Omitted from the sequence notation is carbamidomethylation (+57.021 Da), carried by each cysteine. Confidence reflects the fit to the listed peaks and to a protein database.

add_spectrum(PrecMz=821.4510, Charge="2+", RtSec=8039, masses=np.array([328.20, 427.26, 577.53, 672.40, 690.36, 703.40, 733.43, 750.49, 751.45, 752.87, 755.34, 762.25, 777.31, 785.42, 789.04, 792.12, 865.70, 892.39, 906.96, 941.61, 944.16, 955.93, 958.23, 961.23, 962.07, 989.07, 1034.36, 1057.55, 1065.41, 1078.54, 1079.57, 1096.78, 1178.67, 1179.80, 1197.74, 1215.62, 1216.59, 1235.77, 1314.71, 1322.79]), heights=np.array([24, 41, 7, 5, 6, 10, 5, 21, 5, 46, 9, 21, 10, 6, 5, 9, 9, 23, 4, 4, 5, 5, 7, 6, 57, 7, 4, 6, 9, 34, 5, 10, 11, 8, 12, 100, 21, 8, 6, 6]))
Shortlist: {"DVLVPLLDAELGSTVT": 0.99}
Modifications: none | Chemical formula: C73H124N16O26 | Mass error: +0.1 ppm | Bond coverage: 7 of 15 | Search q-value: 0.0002 | Residues the ladder does not order: D1-L3, P5-L7, A9-L11, T14-T16
Interpreted peaks:
1215.62  y12
427.26  b4
328.20  b3
892.39  y9
750.49  b7
1216.59  y12 13C
1197.74  y12-H2O
1178.67  b11
777.31  y8
865.70  b8
1235.77  b12
1179.80  b11 13C
1322.79  b13
1314.71  y13
751.45  b7 13C
733.43  b7-NH3

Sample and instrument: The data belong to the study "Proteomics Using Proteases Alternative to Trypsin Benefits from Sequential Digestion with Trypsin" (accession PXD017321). The sample under study is from Schizosaccharomyces pombe OY26. Recorded for this sample: strain: oy26; material: whole cell lysate; extract: in-gel digest with AspN. Proteolysis: Asp-N. For these measurements the instrument was LTQ Orbitrap Elite and fragmentation was done by CID. Fragments were measured at unit resolution, so match them within 0.5 m/z.